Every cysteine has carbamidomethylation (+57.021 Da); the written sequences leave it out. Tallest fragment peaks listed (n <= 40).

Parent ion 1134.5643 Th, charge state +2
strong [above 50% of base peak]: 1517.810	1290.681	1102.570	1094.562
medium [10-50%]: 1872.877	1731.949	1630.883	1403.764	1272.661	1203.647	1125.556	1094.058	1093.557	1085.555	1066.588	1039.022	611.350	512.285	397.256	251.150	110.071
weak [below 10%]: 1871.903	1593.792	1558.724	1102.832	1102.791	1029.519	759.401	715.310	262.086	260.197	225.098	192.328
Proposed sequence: SSNM(+15.99)TTLNLSHNELVVDHLK - 0.99
Modified residues: oxidation on M4; Chemical formula: C95H158N28O34S; Mass error: -3.3 ppm; Share of listed intensity explained: 78%; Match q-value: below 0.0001; Species: Solanum lycopersicum; Precursor neutral mass: 2267.114 Da; Order taken from the database: S1-T5, N12-L14, L19-K20
Identified fragments: 260.197 y2, 397.256 y3, 512.285 y4, 611.350 y5, 1066.588 y9, 1203.647 y10, 1290.681 y11, 1403.764 y12, 1517.810 y13, 759.401 y13^2, 1630.883 y14, 1731.949 y15, 1558.724 b14, 1272.661 y11-H2O, 1039.022 y18-NH3^2, 1593.792 b15-CH4SO, 1102.570 precursor-CH4SO^2, 1125.556 precursor-H2O^2, 225.098 internal SH, 251.150 internal HL, 262.086 internal NM(+15.99), 110.071 imm. H

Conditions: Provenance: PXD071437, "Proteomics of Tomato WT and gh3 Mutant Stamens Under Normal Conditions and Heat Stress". Sampled organism(s): Solanum lycopersicum. Sample details: strain: Micro-Tom; material: stamens from 10 mm floral buds. Cleavage enzyme: trypsin. The experiment used Q Exactive as its mass spectrometer.